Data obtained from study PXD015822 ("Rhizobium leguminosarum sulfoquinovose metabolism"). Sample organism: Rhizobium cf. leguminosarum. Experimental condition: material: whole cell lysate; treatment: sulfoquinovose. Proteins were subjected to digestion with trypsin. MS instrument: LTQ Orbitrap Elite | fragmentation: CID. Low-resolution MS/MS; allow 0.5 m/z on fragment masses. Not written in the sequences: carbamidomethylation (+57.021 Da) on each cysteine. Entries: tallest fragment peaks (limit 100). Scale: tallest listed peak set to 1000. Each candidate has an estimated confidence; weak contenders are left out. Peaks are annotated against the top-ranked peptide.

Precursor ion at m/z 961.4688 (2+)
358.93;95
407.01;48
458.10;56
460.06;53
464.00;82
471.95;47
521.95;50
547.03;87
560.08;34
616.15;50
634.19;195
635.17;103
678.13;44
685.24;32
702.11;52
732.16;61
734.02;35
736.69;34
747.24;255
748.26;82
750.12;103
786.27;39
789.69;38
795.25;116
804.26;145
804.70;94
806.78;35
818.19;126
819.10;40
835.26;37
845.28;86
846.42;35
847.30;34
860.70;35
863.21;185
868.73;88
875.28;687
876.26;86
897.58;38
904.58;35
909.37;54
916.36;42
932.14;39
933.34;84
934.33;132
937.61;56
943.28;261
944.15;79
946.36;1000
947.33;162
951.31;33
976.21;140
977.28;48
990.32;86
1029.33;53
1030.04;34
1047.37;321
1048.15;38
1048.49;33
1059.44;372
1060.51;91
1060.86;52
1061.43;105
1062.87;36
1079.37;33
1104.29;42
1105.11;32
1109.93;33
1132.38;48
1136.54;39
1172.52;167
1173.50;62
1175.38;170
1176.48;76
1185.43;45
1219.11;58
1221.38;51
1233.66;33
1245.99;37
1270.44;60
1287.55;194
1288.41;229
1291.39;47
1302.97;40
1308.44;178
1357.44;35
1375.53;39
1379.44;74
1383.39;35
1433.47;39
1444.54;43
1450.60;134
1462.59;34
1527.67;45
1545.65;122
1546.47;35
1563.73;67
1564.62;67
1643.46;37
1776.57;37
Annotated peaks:
358.93  y3+ +PDK
460.06  y4+ +T
547.03  y5+ +S
634.19  y6+ +S
747.24  y7+ +L
818.19  y8+ +A
875.28  y9+ +G
946.36  y10+ +A
1059.44  y11+ +I
1172.52  y12+ +L
1287.55  y13+ +D
1450.60  y14+ +Y
471.95  b4+
635.17  b5+ +Y
750.12  b6+ +D
863.21  b7+ +L
976.21  b8+ +I
1047.37  b9+ +A
1104.29  b10+ +G
1175.38  b11+ +A
1288.41  b12+ +L
1375.53  b13+ +S
1462.59  b14+ +S
1563.73  b15+ +T
616.15  y6-H2O+
732.16  b6-H2O+
845.28  b7-H2O+
1029.33  b9-H2O+
1357.44  b13-H2O+
1444.54  b14-H2O+
1545.65  b15-H2O+
835.26  a7+
748.26  y7+ 13C
819.10  y8+ 13C
846.42  b7-H2O+ 13C
876.26  y9+ 13C
947.33  y10+ 13C
977.28  b8+ 13C
1060.51  y11+ 13C
1105.11  b10+ 13C
1173.50  y12+ 13C
1176.48  b11+ 13C
1546.47  b15-H2O+ 13C
1564.62  b15+ 13C
Leading candidate: IDDQYDLIAGALSSTPDK
Conf.: 0.99
Molecular formula: C83H132N20O32
Calculated mass: 1920.9317 Da